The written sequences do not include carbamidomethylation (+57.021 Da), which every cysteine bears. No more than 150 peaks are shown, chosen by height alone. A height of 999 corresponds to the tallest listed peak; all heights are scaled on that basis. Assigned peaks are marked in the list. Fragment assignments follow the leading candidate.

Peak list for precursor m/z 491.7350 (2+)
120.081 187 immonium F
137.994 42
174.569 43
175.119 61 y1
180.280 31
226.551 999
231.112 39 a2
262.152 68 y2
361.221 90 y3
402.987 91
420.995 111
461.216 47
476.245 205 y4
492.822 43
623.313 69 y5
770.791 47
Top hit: (pyro)-QFTFDVSR
Confidence in the match: 0.99
Elemental formula: C45H63N11O14
Matched intensity: 33%
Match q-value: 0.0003

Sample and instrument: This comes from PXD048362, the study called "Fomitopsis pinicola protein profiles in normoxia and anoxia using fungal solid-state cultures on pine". Source species: Fomitopsis pinicola. The enzyme used for digestion was trypsin. Which instrument? Orbitrap Exploris 480.